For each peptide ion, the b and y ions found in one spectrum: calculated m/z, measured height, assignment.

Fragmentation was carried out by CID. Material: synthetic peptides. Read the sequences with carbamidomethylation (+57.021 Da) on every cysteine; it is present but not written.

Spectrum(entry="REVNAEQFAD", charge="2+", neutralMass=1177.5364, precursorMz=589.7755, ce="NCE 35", mz=[205.08, 350.17, 352.15, 385.22, 414.20, 480.21, 487.74, 499.26, 523.26, 570.30, 609.25, 680.29, 699.34, 794.33, 827.40, 974.47], intensity=[7, 1, 12, 4, 3, 10, 31, 4, 100, 7, 3, 2, 13, 2, 30, 25], ann=["y2", "b6 2+", "y3", "b3", "b7 2+", "y4", "b8 2+", "b4", "b9 2+", "b5", "y5", "y6", "b6", "y7", "b7", "b8"])

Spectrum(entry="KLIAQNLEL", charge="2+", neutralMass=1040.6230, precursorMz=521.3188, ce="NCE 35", mz=[242.19, 261.14, 355.27, 374.23, 391.25, 426.31, 455.77, 488.27, 554.37, 616.33, 668.41, 687.37, 781.49, 800.45, 910.54], intensity=[3, 9, 27, 3, 10, 12, 100, 12, 22, 8, 9, 22, 42, 4, 69], ann=["b2", "y2", "b3", "y3", "b7 2+", "b4", "b8 2+", "y4", "b5", "y5", "b6", "y6", "b7", "y7", "b8"])

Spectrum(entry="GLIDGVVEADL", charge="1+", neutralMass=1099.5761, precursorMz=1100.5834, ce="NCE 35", mz=[399.22, 447.21, 456.25, 546.28, 555.31, 645.35, 654.38, 702.37, 783.42, 817.39, 854.46, 930.48, 969.49], intensity=[3, 1, 4, 10, 26, 1, 36, 5, 36, 8, 71, 6, 100], ann=["b4", "y4", "b5", "y5", "b6", "y6", "b7", "y7", "b8", "y8", "b9", "y9", "b10"])

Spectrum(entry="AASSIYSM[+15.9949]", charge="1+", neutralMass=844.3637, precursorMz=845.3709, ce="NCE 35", mz=[253.09, 317.15, 416.15, 430.23, 529.23, 593.29, 616.26, 680.33, 703.30, 774.33], intensity=[8, 1, 100, 16, 19, 49, 15, 25, 27, 2], ann=["y2", "b4", "y3", "b5", "y4", "b6", "y5", "b7", "y6", "y7"])

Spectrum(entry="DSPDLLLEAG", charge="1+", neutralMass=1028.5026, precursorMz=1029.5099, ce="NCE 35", mz=[502.29, 528.23, 641.31, 754.40, 827.45, 883.44, 954.48], intensity=[1, 1, 9, 18, 7, 47, 100], ann=["y5", "b5", "b6", "b7", "y8", "b8", "b9"])

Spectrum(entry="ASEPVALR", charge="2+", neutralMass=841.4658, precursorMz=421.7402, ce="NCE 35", mz=[159.08, 175.12, 229.66, 288.20, 342.71, 359.24, 385.17, 386.22, 458.31, 484.24, 555.36, 668.36, 684.40], intensity=[7, 18, 2, 19, 14, 9, 5, 9, 4, 6, 100, 5, 11], ann=["b2", "y1", "y4 2+", "y2", "y6 2+", "y3", "b4", "y7 2+", "y4", "b5", "y5", "b7", "y6"])

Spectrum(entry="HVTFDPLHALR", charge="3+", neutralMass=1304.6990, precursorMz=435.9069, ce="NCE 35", mz=[175.12, 237.13, 248.65, 288.20, 300.64, 305.20, 338.18, 349.17, 353.72, 359.24, 405.71, 411.24, 474.24, 485.25, 496.30, 509.76, 535.29, 566.30, 584.83, 600.28, 609.38, 697.33, 706.44, 810.41, 821.46], intensity=[5, 14, 26, 5, 2, 2, 1, 6, 100, 16, 2, 7, 7, 5, 33, 5, 25, 4, 8, 42, 3, 4, 5, 5, 2], ann=["y1", "b2", "y4 2+", "y2", "b5 2+", "y5 2+", "b3", "b6 2+", "y6 2+", "y3", "b7 2+", "y7 2+", "b8 2+", "b4", "y4", "b9 2+", "y9 2+", "b10 2+", "y10 2+", "b5", "y5", "b6", "y6", "b7", "y7"])

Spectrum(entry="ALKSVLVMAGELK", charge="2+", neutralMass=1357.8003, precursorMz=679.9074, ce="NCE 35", mz=[260.20, 313.22, 389.24, 400.26, 421.76, 446.26, 499.32, 517.30, 550.31, 587.85, 606.85, 612.41, 644.39, 648.34, 711.48, 747.41, 842.52, 860.49, 913.55, 959.56, 970.58, 1046.59, 1099.62, 1174.69, 1212.70], intensity=[9, 6, 2, 11, 1, 12, 18, 16, 2, 97, 2, 24, 6, 36, 18, 39, 12, 69, 12, 36, 5, 100, 16, 9, 8], ann=["y2", "b3", "y3", "b4", "b8 2+", "y4", "b5", "y5", "b11 2+", "y11 2+", "b12 2+", "b6", "y12 2+", "y6", "b7", "y7", "b8", "y8", "b9", "y9", "b10", "y10", "b11", "y11", "b12"])

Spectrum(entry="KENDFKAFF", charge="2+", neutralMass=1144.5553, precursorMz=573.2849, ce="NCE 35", mz=[166.09, 258.14, 313.15, 330.18, 372.19, 381.69, 384.19, 417.21, 487.21, 490.75, 512.29, 634.28, 659.36, 762.38, 774.38, 833.42, 888.43, 980.48, 1017.47], intensity=[3, 3, 38, 1, 3, 1, 3, 6, 47, 100, 11, 20, 41, 49, 4, 32, 19, 7, 33], ann=["y1", "b2", "y2", "y5 2+", "b3", "b6 2+", "y3", "b7 2+", "b4", "b8 2+", "y4", "b5", "y5", "b6", "y6", "b7", "y7", "b8", "y8"])